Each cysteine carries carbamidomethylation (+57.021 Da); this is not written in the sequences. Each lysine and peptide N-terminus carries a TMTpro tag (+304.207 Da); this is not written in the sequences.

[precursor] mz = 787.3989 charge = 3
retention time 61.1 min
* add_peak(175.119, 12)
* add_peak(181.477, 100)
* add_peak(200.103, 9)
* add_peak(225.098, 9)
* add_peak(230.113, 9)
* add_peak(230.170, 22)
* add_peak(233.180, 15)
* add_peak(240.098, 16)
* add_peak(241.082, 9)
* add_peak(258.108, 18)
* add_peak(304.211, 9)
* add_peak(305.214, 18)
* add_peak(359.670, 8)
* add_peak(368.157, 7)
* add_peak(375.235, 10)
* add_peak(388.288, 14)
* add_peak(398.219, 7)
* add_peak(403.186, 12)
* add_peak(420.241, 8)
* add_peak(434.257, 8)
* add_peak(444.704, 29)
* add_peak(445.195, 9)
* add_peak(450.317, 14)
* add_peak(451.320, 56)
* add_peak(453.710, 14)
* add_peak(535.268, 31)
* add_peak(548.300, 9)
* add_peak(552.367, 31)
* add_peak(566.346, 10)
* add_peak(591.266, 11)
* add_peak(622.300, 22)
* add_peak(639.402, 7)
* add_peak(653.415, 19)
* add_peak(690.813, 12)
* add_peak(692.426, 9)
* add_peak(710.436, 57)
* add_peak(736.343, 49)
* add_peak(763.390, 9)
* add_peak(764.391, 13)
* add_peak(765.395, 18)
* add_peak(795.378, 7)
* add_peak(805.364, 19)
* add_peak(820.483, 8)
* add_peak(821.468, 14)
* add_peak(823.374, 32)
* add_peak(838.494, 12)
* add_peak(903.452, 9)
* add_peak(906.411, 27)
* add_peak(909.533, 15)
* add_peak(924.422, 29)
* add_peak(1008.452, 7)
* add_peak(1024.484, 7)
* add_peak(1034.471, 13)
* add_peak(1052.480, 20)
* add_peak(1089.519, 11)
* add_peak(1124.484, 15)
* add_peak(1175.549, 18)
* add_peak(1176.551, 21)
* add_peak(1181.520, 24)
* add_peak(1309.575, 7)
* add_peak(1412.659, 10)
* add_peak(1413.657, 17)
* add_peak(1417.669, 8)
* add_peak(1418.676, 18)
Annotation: y(1) +K 451.320 | y(2) +T 552.367 | y(3) +T 653.415 | y(4) +G 710.436 | y(5) +Q 838.494 | y(6) +A 909.533 | b(1) +D 420.241 | b(2) +D 535.268 | b(3) +S 622.300 | b(4) +N 736.343 | b(5) +S 823.374 | b(6) +T 924.422 | b(7) +Q 1052.480 | b(8) +E 1181.520 | b(9) +Q 1309.575 | y(4)-H2O 692.426 | y(5)-H2O 820.483 | y(5)-NH3 821.468 | b(5)-H2O 805.364 | b(6)-H2O 906.411 | b(7)-H2O 1034.471 | a(5) 795.378 | a(7) 1024.484 | internal QA 200.103 | internal TQ 230.113 | internal QE-H2O 240.098 | internal QE 258.108 | whole tag 305.214
Shortlist:
  DDSNSTQEQAAAQGTTK	0.99
Mods: only the fixed ones
Formula: C83[13C]14H160N24[15N]4O39
Protein match: HIRA-interacting protein 3 (Hirip3, Q8BLH7)
Residues: 362-378
Organism: Mus musculus
Order taken from the database: none

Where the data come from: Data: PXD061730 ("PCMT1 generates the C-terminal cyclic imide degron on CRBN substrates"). Species in the dataset: Homo sapiens and Mus musculus. Experimental condition: run type: fraction series; material: hippocampus; tmt channels: wild type and Crbn knockout mice (4 each); fraction: 4. The protein sample was treated with trypsin for digestion. Acquisition: HCD on Orbitrap Eclipse.